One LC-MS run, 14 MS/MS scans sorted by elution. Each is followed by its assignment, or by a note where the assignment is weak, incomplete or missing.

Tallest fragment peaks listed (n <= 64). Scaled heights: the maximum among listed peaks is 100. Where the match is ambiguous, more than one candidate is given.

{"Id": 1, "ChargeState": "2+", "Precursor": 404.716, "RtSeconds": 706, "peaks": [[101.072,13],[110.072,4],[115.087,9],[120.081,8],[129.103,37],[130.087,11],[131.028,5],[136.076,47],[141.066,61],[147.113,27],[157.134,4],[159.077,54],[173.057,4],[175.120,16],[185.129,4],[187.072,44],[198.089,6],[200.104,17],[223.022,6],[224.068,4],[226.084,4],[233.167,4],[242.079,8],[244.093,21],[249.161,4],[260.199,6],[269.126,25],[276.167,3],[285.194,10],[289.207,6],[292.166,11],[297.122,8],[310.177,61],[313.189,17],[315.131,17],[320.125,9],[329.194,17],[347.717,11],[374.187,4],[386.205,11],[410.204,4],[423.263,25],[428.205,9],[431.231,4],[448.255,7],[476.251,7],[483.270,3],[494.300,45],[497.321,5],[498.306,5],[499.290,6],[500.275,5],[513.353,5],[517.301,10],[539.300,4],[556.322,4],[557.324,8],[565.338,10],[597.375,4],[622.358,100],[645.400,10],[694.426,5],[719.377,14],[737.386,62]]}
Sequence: ADGAALYK
Probability: 99%
Bond coverage: 7 of 7
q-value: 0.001
Precursor neutral mass: 807.417 Da
Peak labels:
| m/z | ion |
|---|---|
| 129.10 | y1-H2O |
| 130.09 | y1-NH3 |
| 136.08 | immonium Y |
| 147.11 | y1 |
| 157.13 | int(AL-CO) |
| 159.08 | a2 |
| 173.06 | int(DG) |
| 185.13 | int(AL) |
| 187.07 | b2 |
| 200.10 | int(GAA) |
| 226.08 | b3-H2O |
| 244.09 | b3 |
| 292.17 | y2-H2O |
| 297.12 | b4-H2O |
| 310.18 | y2 |
| 313.19 | int(GAAL) |
| 315.13 | b4 |
| 423.26 | y3 |
| 494.30 | y4 |
| 565.34 | y5 |
| 622.36 | y6 |
| 719.38 | y7-H2O |
| 737.39 | y7 |

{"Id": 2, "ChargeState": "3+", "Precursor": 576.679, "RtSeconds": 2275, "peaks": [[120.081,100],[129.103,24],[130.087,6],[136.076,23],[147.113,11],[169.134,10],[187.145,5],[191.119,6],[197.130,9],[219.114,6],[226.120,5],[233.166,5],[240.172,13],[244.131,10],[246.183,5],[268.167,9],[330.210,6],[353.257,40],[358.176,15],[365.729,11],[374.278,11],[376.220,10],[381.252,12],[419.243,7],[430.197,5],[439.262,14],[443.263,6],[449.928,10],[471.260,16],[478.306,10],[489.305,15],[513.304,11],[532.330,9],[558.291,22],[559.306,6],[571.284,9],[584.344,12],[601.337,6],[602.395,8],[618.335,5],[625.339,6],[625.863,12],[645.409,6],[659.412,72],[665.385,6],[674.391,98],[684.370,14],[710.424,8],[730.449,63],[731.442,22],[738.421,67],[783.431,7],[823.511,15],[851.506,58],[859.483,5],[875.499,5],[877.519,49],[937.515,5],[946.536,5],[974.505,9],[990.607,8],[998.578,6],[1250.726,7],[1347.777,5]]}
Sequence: LAT[-18.0106]LPPYLFAGIDKVK
Probability: 85%
Alternative assignments: something else, probability 15%
Bond coverage: 12 of 15
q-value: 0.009
Precursor neutral mass: 1727.015 Da
Peak labels:
| m/z | ion |
|---|---|
| 120.08 | immonium F |
| 129.10 | y1-H2O |
| 130.09 | y1-NH3 |
| 136.08 | immonium Y |
| 147.11 | y1 |
| 169.13 | int(T[-18.0106]L-CO) |
| 191.12 | int(FA-CO) |
| 197.13 | int(T[-18.0106]L) |
| 219.11 | int(FA) |
| 240.17 | a3 |
| 244.13 | int(DK) |
| 246.18 | y2 |
| 268.17 | b3 |
| 330.21 | y6(2+) |
| 353.26 | a4 |
| 358.18 | int(PPY) |
| 365.73 | y7(2+) |
| 374.28 | y3 |
| 381.25 | b4 |
| 439.26 | y8(2+) |
| 471.26 | int(LPPY) |
| 478.31 | b5 |
| 489.31 | y4 |
| 602.40 | y5 |
| 618.34 | int(PPYLF) |
| 625.86 | y11(2+) |
| 659.41 | y6 |
| 665.39 | y12-H2O(2+) |
| 674.39 | y12(2+) |
| 710.42 | a7 |
| 730.45 | y7 |
| 738.42 | b7 |
| 823.51 | a8 |
| 851.51 | b8 |
| 877.52 | y8 |
| 990.61 | y9 |
| 998.58 | b9 |
| 1250.73 | y11 |
| 1347.78 | y12 |

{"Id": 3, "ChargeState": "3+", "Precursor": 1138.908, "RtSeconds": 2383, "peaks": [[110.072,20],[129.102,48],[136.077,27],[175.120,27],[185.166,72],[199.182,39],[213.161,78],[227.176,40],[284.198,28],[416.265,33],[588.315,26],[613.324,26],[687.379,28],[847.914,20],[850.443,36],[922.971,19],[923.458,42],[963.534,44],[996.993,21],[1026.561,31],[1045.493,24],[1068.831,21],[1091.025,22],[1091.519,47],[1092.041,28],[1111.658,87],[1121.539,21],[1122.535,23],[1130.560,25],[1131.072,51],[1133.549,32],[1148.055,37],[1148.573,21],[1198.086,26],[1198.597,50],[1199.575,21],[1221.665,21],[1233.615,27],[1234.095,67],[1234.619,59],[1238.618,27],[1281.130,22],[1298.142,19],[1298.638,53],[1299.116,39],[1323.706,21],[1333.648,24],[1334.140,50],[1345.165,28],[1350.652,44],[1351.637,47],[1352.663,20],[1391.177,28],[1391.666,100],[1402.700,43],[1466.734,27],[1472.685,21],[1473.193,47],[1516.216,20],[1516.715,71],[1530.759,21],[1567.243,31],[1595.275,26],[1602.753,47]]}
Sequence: IIEEQIQSYEQ[+0.9840]RVEMSETGTVLYVGDGIAR
Probability: 25%
Alternative assignments: something else, probability 75%
Precursor neutral mass: 3413.702 Da
Peak labels:
| m/z | ion |
|---|---|
| 136.08 | immonium Y |
| 175.12 | y1 |
| 199.18 | a2 |
| 227.18 | b2 |
| 416.27 | y4 |
| 588.32 | y6 |
| 613.32 | b5 |
| 687.38 | y7 |
| 850.44 | y8 |
| 963.53 | y9 |
| 1233.62 | b10 |
| 1281.13 | y23(2+) |
| 1345.17 | y24(2+) |

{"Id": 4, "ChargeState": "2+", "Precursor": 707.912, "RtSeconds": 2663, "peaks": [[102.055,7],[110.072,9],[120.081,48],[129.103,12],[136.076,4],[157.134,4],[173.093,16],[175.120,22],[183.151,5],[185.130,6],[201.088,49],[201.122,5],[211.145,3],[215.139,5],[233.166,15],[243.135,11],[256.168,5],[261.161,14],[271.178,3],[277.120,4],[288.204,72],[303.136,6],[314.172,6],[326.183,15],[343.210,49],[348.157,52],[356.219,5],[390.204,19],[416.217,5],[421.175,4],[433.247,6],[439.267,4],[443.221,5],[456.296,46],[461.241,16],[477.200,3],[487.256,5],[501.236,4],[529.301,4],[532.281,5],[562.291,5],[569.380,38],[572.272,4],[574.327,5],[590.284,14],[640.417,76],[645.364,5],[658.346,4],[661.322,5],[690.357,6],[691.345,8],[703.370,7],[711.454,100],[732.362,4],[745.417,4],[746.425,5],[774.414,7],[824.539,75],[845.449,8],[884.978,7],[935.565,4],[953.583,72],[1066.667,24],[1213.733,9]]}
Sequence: AEFLELAAILPAR picked at isotope +1
Probability: 99%
Bond coverage: 10 of 12
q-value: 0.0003
Precursor neutral mass: 1413.809 Da (M+1 peak)
Peak labels:
| m/z | ion |
|---|---|
| 102.06 | immonium E |
| 120.08 | immonium F |
| 157.13 | int(LA-CO) |
| 173.09 | a2 |
| 175.12 | y1 |
| 183.15 | int(LP-CO) |
| 185.13 | int(LA) |
| 201.09 | b2 |
| 211.15 | int(LP) |
| 215.14 | int(LE-CO) |
| 233.17 | int(FL-CO) |
| 243.14 | int(LE) |
| 256.17 | int(LAA) |
| 261.16 | int(FL) |
| 277.12 | int(EF) |
| 314.17 | int(ELA) |
| 326.18 | y3-NH3 |
| 343.21 | y3 |
| 348.16 | b3 |
| 356.22 | int(LEL) |
| 390.20 | int(EFL) |
| 433.25 | a4 |
| 439.27 | y4-NH3 |
| 456.30 | y4 |
| 461.24 | b4 |
| 562.29 | a5 |
| 569.38 | y5 |
| 572.27 | b5-H2O |
| 590.28 | b5 |
| 640.42 | y6 |
| 703.37 | b6 |
| 711.45 | y7 |
| 774.41 | b7 |
| 824.54 | y8 |
| 845.45 | b8 |
| 935.57 | y9-H2O |
| 953.58 | y9 |
| 1066.67 | y10 |
| 1213.73 | y11 |

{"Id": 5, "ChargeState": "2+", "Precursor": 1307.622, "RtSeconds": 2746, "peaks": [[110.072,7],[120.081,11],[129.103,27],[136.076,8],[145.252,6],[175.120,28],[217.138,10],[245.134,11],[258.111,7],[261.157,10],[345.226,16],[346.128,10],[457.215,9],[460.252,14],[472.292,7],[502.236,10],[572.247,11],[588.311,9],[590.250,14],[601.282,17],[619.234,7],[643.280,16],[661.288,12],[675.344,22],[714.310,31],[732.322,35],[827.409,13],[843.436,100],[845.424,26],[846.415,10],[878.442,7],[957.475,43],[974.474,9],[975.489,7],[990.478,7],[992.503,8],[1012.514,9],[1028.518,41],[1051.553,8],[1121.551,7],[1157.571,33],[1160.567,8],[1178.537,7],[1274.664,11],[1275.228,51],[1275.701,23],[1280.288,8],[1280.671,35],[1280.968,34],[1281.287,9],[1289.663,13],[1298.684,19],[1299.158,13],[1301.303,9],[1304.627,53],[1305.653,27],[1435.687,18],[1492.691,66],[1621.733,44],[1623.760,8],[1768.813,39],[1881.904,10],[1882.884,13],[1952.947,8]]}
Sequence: MLTEDAALFEGMFEANPASQDAVR picked at isotope +1
Probability: 99%
Bond coverage: 18 of 23
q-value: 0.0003
Precursor neutral mass: 2613.229 Da (M+1 peak)
Peak labels:
| m/z | ion |
|---|---|
| 120.08 | immonium F |
| 175.12 | y1 |
| 217.14 | a2 |
| 245.13 | b2 |
| 258.11 | int(DAA) |
| 345.23 | y3 |
| 346.13 | int(TED) |
| 457.22 | b4-H2O |
| 460.25 | y4 |
| 572.25 | b5-H2O |
| 588.31 | y5 |
| 590.25 | b5 |
| 643.28 | b6-H2O |
| 661.29 | b6 |
| 675.34 | y6 |
| 714.31 | b7-H2O |
| 732.32 | b7 |
| 827.41 | b8-H2O |
| 843.44 | y8 |
| 845.42 | b8 |
| 957.48 | y9 |
| 974.47 | b9-H2O |
| 1028.52 | y10 |
| 1157.57 | y11 |
| 1178.54 | b11 |
| 1304.63 | y12 |
| 1435.69 | y13 |
| 1492.69 | y14 |
| 1621.73 | y15 |
| 1768.81 | y16 |
| 1881.90 | y17 |
| 1952.95 | y18 |

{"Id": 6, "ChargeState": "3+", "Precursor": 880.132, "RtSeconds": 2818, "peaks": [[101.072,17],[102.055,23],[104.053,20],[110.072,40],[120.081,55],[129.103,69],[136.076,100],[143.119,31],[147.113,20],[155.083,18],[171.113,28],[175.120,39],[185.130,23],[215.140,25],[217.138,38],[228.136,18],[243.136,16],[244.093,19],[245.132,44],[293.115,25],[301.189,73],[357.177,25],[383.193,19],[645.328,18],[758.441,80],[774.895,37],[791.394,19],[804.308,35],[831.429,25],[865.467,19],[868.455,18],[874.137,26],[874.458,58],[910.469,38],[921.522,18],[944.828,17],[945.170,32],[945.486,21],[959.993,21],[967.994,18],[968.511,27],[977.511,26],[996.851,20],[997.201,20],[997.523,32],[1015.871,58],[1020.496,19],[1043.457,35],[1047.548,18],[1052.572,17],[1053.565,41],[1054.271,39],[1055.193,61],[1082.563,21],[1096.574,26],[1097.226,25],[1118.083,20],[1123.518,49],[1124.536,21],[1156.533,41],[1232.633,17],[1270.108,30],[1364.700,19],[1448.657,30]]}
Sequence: not identified
Precursor neutral mass: 2637.374 Da

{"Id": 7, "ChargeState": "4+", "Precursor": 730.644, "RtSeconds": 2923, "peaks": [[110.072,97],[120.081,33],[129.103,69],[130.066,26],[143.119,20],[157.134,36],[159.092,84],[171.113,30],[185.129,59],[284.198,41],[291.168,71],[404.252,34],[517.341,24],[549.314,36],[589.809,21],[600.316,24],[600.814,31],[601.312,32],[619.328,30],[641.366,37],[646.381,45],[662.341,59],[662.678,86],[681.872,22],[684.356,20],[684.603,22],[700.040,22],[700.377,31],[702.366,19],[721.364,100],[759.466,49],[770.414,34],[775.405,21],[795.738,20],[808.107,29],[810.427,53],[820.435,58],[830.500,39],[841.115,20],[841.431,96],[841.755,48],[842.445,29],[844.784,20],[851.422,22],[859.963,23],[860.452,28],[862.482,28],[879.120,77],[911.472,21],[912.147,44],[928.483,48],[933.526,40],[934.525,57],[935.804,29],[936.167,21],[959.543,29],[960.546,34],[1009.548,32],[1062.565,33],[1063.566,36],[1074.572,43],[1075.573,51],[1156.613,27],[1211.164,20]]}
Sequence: LAVLHEQRDDLAWAVHELVGDFVAGR picked at isotope +3
Probability: 45%
Alternative assignments: LAVLHEQ[+0.9840]RDDLAWAVHELVGDFVAGR picked at isotope +2, probability 45%
Either deamidation, or the instrument picked a heavier isotope.
Precursor neutral mass: 2918.547 Da (M+3 peak)
Peak labels for the first candidate:
| m/z | ion |
|---|---|
| 110.07 | immonium H |
| 120.08 | immonium F |
| 157.13 | a2 |
| 159.09 | immonium W |
| 185.13 | b2 |
| 284.20 | b3 |
| 549.31 | y5 |
| 600.32 | y11(2+) |
| 600.81 | y11(2+) isotope |
| 601.31 | y11(2+) 2nd isotope |
| 721.36 | y7 |
| 820.44 | y8 |
| 911.47 | y24(3+) |
| 933.53 | y9 |
| 934.53 | y9 isotope |
| 1062.57 | b9 |
| 1063.57 | b9 isotope |

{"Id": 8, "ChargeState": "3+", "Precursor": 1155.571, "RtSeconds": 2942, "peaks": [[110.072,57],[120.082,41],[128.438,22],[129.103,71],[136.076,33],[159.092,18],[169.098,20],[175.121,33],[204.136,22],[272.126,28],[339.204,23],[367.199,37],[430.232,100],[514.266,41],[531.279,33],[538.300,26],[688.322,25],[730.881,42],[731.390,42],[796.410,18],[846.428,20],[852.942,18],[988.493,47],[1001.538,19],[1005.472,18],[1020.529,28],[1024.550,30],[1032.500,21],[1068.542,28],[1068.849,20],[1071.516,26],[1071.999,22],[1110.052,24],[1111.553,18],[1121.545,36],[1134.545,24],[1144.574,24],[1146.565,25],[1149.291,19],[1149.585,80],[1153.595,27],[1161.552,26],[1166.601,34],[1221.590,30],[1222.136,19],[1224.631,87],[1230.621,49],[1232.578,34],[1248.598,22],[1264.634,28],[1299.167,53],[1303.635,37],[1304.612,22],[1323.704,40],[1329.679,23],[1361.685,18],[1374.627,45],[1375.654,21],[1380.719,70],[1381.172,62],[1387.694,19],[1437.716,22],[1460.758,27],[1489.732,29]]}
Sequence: EAALATADYILRDMALSGGGLAAAEDADSLTPEGK picked at isotope +1
Probability: 90%
Bond coverage: 11 of 34
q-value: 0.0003
Precursor neutral mass: 3463.691 Da (M+1 peak)
Peak labels:
| m/z | ion |
|---|---|
| 129.10 | y1-H2O |
| 136.08 | immonium Y |
| 204.14 | y2 |
| 272.13 | b3 |
| 367.20 | b4-H2O |
| 430.23 | y4 |
| 531.28 | y5 |
| 731.39 | y7 |
| 846.43 | y8 |
| 1032.50 | y10 |
| 1149.59 | prec-NH3(3+) |
| 1161.55 | y11 |
| 1232.58 | y12 |
| 1303.64 | y13 |
| 1374.63 | y14 |

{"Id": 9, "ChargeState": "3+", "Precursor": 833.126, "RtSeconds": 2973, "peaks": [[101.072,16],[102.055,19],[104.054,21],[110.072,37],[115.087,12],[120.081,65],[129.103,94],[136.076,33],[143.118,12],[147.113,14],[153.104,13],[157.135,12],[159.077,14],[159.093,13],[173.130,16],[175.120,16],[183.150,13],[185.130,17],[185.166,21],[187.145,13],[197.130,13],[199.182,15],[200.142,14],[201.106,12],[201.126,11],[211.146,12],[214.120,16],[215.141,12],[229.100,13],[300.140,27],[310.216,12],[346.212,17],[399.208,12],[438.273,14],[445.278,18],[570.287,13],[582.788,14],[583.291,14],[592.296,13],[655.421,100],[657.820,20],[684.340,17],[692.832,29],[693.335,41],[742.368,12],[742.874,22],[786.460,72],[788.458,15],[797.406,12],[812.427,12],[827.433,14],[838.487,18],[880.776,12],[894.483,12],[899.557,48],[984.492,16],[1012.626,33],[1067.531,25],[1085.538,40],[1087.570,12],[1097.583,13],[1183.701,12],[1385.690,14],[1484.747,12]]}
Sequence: IIHGFADTETPMAVLLMPLVQAK picked at isotope +2
Probability: 90%
Bond coverage: 10 of 22
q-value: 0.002
Precursor neutral mass: 2496.356 Da (M+2 peak)
Peak labels:
| m/z | ion |
|---|---|
| 101.07 | immonium Q |
| 102.06 | immonium E |
| 104.05 | immonium M |
| 110.07 | immonium H |
| 120.08 | immonium F |
| 129.10 | y1-H2O |
| 147.11 | y1 |
| 199.18 | a2 |
| 200.14 | y2-H2O |
| 201.13 | y2-NH3 |
| 300.14 | int(PMA) |
| 310.22 | int(PLV) |
| 346.21 | y3 |
| 399.21 | int(PMAV) |
| 438.27 | int(PLVQ) |
| 445.28 | y4 |
| 582.79 | b11-H2O(2+) |
| 583.29 | b11-H2O(2+) isotope |
| 655.42 | y6 |
| 692.83 | b13(2+) |
| 693.34 | b13(2+) isotope |
| 742.37 | b14(2+) |
| 742.87 | b14(2+) isotope |
| 786.46 | y7 |
| 899.56 | y8 |
| 984.49 | b9 |
| 1012.63 | y9 |
| 1067.53 | b10-H2O |
| 1085.54 | b10 |

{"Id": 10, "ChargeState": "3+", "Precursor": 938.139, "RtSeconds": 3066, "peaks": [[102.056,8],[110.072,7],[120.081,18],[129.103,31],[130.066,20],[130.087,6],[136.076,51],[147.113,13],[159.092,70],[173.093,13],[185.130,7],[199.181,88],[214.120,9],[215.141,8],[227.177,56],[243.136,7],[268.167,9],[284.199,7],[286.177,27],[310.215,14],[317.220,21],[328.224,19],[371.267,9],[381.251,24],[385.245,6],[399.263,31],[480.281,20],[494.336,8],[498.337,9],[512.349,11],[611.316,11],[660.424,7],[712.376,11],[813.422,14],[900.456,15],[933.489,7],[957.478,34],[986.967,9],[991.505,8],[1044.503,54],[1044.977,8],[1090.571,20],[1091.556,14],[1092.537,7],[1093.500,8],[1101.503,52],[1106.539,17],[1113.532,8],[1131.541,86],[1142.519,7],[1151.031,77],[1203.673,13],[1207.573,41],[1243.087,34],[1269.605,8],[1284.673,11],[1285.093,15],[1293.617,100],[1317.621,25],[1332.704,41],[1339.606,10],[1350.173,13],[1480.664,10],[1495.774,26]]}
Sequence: ILTALVNDEVLEYWSSGSTTMYGLK + a sodium ion in place of a proton (+21.982 Da) (site open)
Probability: 90%
Precursor neutral mass: 2811.395 Da
Peak labels:
| m/z | ion |
|---|---|
| 102.06 | immonium E |
| 129.10 | y1-H2O |
| 130.09 | y1-NH3 |
| 136.08 | immonium Y |
| 147.11 | y1 |
| 159.09 | immonium W |
| 173.09 | int(TA) |
| 185.13 | int(AL) |
| 199.18 | a2 |
| 214.12 | int(VN) |
| 215.14 | int(LT) |
| 227.18 | b2 |
| 243.14 | int(LE) |
| 268.17 | int(LTA-H2O) |
| 284.20 | int(ALV) |
| 286.18 | int(LTA) |
| 310.22 | b3-H2O |
| 317.22 | y3 |
| 328.22 | b3 |
| 371.27 | a4 |
| 381.25 | b4-H2O |
| 385.25 | int(TALV) |
| 399.26 | b4 |
| 480.28 | y4 |
| 494.34 | b5-H2O |
| 512.35 | b5 |
| 611.32 | y5 |
| 712.38 | y6 |
| 813.42 | y7 |
| 900.46 | y8 |
| 957.48 | y9 |
| 986.97 | y17(2+) |
| 991.51 | b9 |
| 1044.50 | y10 |
| 1090.57 | b10 |
| 1101.50 | y19(2+) |
| 1113.53 | y11-H2O |
| 1131.54 | y11 |
| 1142.52 | y20-NH3(2+) |
| 1151.03 | y20(2+) |
| 1203.67 | b11 |
| 1207.57 | y21(2+) |
| 1243.09 | y22(2+) |
| 1285.09 | y23-NH3(2+) |
| 1293.62 | y23(2+) |
| 1317.62 | y12 |
| 1332.70 | b12 |
| 1350.17 | y24(2+) |
| 1480.66 | y13 |
| 1495.77 | b13 |

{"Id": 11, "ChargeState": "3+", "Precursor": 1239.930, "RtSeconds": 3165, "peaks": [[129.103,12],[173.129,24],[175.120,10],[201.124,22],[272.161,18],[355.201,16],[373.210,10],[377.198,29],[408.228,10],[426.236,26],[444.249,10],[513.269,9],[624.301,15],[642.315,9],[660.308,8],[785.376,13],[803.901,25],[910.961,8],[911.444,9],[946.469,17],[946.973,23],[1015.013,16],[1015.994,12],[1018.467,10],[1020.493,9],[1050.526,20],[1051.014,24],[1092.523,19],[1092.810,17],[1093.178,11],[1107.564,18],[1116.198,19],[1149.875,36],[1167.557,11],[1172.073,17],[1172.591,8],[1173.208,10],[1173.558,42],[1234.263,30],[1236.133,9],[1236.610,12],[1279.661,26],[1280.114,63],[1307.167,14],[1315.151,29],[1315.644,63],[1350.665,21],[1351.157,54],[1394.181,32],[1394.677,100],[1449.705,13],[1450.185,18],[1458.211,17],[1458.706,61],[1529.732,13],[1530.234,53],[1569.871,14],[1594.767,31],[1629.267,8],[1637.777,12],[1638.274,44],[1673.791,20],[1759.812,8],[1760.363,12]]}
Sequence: SIATASEE[+14.0157]QSAASEEIAHAVDEINRITAETSDAMR
Probability: 40%
Alternative assignments: something else, probability 60%
Precursor neutral mass: 3716.768 Da
Peak labels:
| m/z | ion |
|---|---|
| 173.13 | a2 |
| 175.12 | y1 |
| 201.12 | b2 |
| 272.16 | b3 |
| 355.20 | b4-H2O |
| 373.21 | b4 |
| 377.20 | y3 |
| 426.24 | b5-H2O |
| 444.25 | b5 |
| 513.27 | b6-H2O |
| 642.32 | b7-H2O |
| 660.31 | b7 |
| 785.38 | b8-H2O |
| 803.90 | y14(2+) |
| 910.96 | y16(2+) |
| 946.47 | y17(2+) |
| 946.97 | y17(2+) isotope |
| 1015.01 | y18(2+) |
| 1018.47 | b10 |
| 1050.53 | y19(2+) |
| 1234.26 | prec-NH3(3+) |
| 1315.15 | y24(2+) |
| 1315.64 | y24(2+) isotope |
| 1350.67 | y25(2+) |
| 1351.16 | y25(2+) isotope |
| 1394.18 | y26(2+) |
| 1394.68 | y26(2+) isotope |
| 1449.71 | y27-NH3(2+) |
| 1458.21 | y27(2+) |
| 1529.73 | y28(2+) |
| 1629.27 | y30-NH3(2+) |
| 1637.78 | y30(2+) |
| 1638.27 | y30(2+) isotope |

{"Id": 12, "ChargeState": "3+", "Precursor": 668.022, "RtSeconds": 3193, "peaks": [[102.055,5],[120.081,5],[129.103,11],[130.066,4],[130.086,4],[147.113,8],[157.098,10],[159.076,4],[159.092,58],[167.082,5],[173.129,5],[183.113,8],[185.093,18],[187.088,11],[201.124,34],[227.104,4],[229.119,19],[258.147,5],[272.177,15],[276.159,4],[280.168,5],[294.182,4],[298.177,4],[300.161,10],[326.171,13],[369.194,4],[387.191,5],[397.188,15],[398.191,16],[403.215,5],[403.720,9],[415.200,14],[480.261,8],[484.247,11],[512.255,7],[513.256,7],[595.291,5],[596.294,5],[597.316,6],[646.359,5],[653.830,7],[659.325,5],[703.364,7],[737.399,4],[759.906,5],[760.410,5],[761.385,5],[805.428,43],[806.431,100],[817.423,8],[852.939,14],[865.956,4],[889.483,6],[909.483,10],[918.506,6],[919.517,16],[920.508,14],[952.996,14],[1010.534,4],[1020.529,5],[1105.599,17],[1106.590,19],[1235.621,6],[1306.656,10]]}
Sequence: PSIADIVANTMKDWAIEK
Probability: 99%
Bond coverage: 14 of 17
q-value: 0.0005
Precursor neutral mass: 2001.044 Da
Peak labels:
| m/z | ion |
|---|---|
| 102.06 | immonium E |
| 129.10 | y1-H2O |
| 130.09 | y1-NH3 |
| 147.11 | y1 |
| 157.10 | a2 |
| 159.09 | immonium W |
| 167.08 | b2-H2O |
| 185.09 | b2 |
| 258.15 | y2-H2O |
| 276.16 | y2 |
| 280.17 | b3-H2O |
| 298.18 | b3 |
| 387.19 | int(SIAD) |
| 484.25 | b5 |
| 646.36 | y5 |
| 653.83 | y11(2+) |
| 703.36 | y12(2+) |
| 759.91 | y13(2+) |
| 760.41 | y13(2+) isotope |
| 761.39 | y6 |
| 817.42 | y14(2+) |
| 852.94 | y15(2+) |
| 889.48 | y7 |
| 909.48 | y16(2+) |
| 953.00 | y17(2+) |
| 1020.53 | y8 |
| 1235.62 | y10 |
| 1306.66 | y11 |

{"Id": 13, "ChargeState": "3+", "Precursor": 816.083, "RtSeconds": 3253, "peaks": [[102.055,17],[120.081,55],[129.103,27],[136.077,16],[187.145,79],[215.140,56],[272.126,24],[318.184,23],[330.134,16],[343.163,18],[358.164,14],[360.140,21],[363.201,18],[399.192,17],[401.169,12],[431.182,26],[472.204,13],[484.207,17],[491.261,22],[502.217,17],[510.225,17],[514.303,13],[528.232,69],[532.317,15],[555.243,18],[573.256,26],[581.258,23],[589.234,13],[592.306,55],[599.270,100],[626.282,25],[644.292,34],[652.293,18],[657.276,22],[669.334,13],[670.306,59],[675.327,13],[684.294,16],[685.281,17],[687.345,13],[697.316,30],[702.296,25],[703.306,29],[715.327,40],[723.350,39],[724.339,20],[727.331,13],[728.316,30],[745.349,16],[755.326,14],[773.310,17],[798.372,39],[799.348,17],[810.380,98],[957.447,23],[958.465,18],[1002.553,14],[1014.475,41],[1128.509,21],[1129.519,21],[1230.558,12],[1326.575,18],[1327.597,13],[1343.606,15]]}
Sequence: TLLGFIVEEVNTNGFSMTQTSR picked at isotope +2
Probability: 99%
Bond coverage: 12 of 21
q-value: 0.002
Precursor neutral mass: 2445.227 Da (M+2 peak)
Peak labels:
| m/z | ion |
|---|---|
| 102.06 | immonium E |
| 120.08 | immonium F |
| 187.15 | a2 |
| 215.14 | b2 |
| 318.18 | int(LGF) |
| 343.16 | int(EVN) |
| 358.16 | int(VEE) |
| 363.20 | y3 |
| 472.20 | int(EEVN) |
| 491.26 | y4 |
| 514.30 | b5-H2O |
| 532.32 | b5 |
| 592.31 | y5 |
| 723.35 | y6 |
| 810.38 | y7 |
| 957.45 | y8 |
| 1002.55 | b9 |
| 1014.48 | y9 |
| 1128.51 | y10 |
| 1129.52 | y10 isotope |
| 1326.58 | y12-NH3 |
| 1343.61 | y12 |

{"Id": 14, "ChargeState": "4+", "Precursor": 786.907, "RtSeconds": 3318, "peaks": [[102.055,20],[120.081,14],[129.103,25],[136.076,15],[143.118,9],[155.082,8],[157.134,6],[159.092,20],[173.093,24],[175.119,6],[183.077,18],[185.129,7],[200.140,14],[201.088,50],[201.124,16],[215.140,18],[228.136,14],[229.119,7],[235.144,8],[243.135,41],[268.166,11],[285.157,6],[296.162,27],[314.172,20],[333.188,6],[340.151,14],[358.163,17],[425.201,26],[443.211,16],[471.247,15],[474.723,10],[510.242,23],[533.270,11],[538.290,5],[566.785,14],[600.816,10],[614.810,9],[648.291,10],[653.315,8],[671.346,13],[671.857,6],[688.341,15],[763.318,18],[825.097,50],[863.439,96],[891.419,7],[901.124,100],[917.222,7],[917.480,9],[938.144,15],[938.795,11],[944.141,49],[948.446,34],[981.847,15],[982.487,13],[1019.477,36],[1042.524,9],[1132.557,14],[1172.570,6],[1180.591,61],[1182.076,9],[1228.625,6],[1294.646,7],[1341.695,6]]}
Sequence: EALELDIPAELRAAFEGWLAGKDDAEASR picked at isotope +1
Probability: 99%
Bond coverage: 17 of 28
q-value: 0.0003
Precursor neutral mass: 3143.599 Da (M+1 peak)
Peak labels:
| m/z | ion |
|---|---|
| 102.06 | a1 |
| 120.08 | immonium F |
| 157.13 | int(AL-CO) |
| 159.09 | immonium W |
| 173.09 | a2 |
| 175.12 | y1 |
| 183.08 | b2-H2O |
| 185.13 | int(AL) |
| 201.09 | b2 |
| 201.12 | int(LD-CO) |
| 215.14 | int(LE-CO) |
| 229.12 | int(LD) |
| 243.14 | int(LE) |
| 296.16 | b3-H2O |
| 314.17 | b3 |
| 333.19 | y3 |
| 340.15 | int(ELD-H2O) |
| 358.16 | int(ELD) |
| 425.20 | b4-H2O |
| 443.21 | b4 |
| 471.25 | int(LELD) |
| 474.72 | y9(2+) |
| 510.24 | y10(2+) |
| 533.27 | y5 |
| 538.29 | b5-H2O |
| 566.79 | y11(2+) |
| 648.29 | y6 |
| 653.32 | b6-H2O |
| 688.34 | y13(2+) |
| 763.32 | y7 |
| 825.10 | y23(3+) |
| 863.44 | y24(3+) |
| 891.42 | y8 |
| 901.12 | y25(3+) |
| 944.14 | y26(3+) |
| 948.45 | y9 |
| 981.85 | y27(3+) |
| 1019.48 | y10 |
| 1132.56 | y11 |
| 1180.59 | y22(2+) |
| 1228.63 | y23-NH3(2+) |
| 1294.65 | y24(2+) |
| 1341.70 | b25(2+) |

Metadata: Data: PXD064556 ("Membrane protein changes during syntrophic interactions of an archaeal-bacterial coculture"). Species listed for the study: Nitratidesulfovibrio vulgaris str. Hildenborough and Methanococcus maripaludis S2. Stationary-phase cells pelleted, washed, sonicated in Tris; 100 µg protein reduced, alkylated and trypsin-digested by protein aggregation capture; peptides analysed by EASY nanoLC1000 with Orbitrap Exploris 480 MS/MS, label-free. Sample details: material: whole cells; medium: CCMA medium, anaerobic, 37 °C; time: stationary phase. The peptides result from digestion with trypsin. Fragmentation: HCD; instrument: Orbitrap Exploris 480.